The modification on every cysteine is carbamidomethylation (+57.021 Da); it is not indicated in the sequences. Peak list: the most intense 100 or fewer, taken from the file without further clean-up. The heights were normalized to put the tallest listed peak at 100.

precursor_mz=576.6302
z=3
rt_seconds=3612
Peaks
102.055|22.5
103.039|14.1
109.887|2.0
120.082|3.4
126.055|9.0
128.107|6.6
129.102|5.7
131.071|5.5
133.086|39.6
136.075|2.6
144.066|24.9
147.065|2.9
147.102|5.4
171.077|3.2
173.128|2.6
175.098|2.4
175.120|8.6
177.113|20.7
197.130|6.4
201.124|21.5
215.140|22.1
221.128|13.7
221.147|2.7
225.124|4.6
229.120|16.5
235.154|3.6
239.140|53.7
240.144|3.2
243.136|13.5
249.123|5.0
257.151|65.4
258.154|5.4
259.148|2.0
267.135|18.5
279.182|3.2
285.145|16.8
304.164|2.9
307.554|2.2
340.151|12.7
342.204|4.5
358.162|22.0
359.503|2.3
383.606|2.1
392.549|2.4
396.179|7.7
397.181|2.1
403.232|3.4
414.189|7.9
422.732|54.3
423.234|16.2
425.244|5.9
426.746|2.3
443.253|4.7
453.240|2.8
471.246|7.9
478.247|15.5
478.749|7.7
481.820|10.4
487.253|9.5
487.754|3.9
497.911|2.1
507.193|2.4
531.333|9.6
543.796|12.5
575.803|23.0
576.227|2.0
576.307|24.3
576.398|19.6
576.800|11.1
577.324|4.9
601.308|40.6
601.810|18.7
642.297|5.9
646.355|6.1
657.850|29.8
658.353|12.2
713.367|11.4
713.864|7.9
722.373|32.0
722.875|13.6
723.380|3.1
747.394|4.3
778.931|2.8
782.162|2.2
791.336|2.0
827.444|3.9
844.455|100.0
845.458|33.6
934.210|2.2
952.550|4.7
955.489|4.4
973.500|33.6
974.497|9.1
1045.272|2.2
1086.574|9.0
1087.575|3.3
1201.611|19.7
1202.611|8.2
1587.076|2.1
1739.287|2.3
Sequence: (ac)-EIEIDIEPTDKVER
Certainty: firm, 99%
Modified residues: acetylation on the N-terminus; Chemical formula: C74H122N18O29; Monoisotopic mass: 1726.8625 Da; Precursor mass error: +3.6 ppm; Protein's organism: Homo sapiens; Observed mass: 1726.869 Da
Fragment annotation:
| m/z | ion |
|---|---|
| 175.120 | y1 |
| 304.164 | y2 |
| 403.232 | y3 |
| 646.355 | y5 |
| 844.455 | y7 |
| 422.732 | y7++ |
| 973.500 | y8 |
| 487.253 | y8++ |
| 1086.574 | y9 |
| 543.796 | y9++ |
| 1201.611 | y10 |
| 601.308 | y10++ |
| 657.850 | y11++ |
| 722.373 | y12++ |
| 285.145 | b2 |
| 414.189 | b3 |
| 642.297 | b5 |
| 955.489 | y8-H2O |
| 478.247 | y8-H2O++ |
| 713.367 | y12-H2O++ |
| 267.135 | b2-H2O |
| 396.179 | b3-H2O |
| 144.066 | a1 |
| 257.151 | a2 |
| 201.124 | ID-CO internal |
| 215.140 | IE-CO internal |
| 225.124 | IE-H2O internal |
| 229.120 | ID internal |
| 243.136 | IE internal |
| 340.151 | EID-H2O internal |
| 342.204 | IDI internal |
| 358.162 | EID internal |
| 471.246 | IEID internal |
| 102.055 | immonium E |
| 258.154 | a2 M+1 |
| 397.181 | b3-H2O M+1 |
| 423.234 | y7++ M+1 |
| 478.749 | y8-H2O++ M+1 |
| 487.754 | y8++ M+1 |
| 601.810 | y10++ M+1 |
| 658.353 | y11++ M+1 |
| 713.864 | y12-H2O++ M+1 |
| 722.875 | y12++ M+1 |
| 723.380 | y12++ M+2 |
| 845.458 | y7 M+1 |
| 974.497 | y8 M+1 |
| 1087.575 | y9 M+1 |
| 1202.611 | y10 M+1 |

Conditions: The sample analysed here came from Homo sapiens. Protease used: trypsin. Precursor fragmentation: HCD.